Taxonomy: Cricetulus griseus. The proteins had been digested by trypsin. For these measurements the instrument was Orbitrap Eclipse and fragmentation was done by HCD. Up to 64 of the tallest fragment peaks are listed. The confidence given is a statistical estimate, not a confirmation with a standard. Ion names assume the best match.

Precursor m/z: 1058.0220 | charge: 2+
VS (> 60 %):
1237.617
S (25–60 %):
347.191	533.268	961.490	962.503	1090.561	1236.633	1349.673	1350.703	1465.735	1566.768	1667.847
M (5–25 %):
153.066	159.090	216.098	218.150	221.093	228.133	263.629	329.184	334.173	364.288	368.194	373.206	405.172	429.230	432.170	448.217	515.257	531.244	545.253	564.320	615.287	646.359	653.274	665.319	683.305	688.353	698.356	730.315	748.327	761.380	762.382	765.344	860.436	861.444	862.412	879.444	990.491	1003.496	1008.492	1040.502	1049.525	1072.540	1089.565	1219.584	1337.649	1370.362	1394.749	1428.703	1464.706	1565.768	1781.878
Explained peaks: 218.150 y2 +AK | 347.191 y3 +E | 533.268 y4 +W | 646.359 y5 +L | 761.380 y6 +D | 860.436 y7 +V | 961.490 y8 +T | 1090.561 y9 +Q[Deamidated] | 1237.617 y10 +F | 1350.703 y11 +I | 1465.735 y12 +D | 1566.768 y13 +T | 1667.847 y14 +T | 1781.878 y15 +N | 221.093 b2 +YG | 334.173 b3 +I | 448.217 b4 +N | 765.344 b7 +TTD | 329.184 y3-H2O | 515.257 y4-H2O | 1072.540 y9-H2O | 1219.584 y10-H2O | 748.327 b7-NH3 | 1337.649 b12-NH3 | 1565.768 b14-NH3 | 1049.525 p-NH3++ | 216.098 int. NT | 228.133 int. IN | 432.170 int. NTTD | 159.090 immonium W | 861.444 y7 13C
Matches:
  YGINTTDIFQ[Deamidated]TVDLWEAK 0.70
  YGINTTDIFQTVDLWEAK selected as M+1 0.10
Either deamidation, or the instrument picked a heavier isotope.
Protein: Transgelin (Tagln2, G3H7Z2)
Residues: 103-120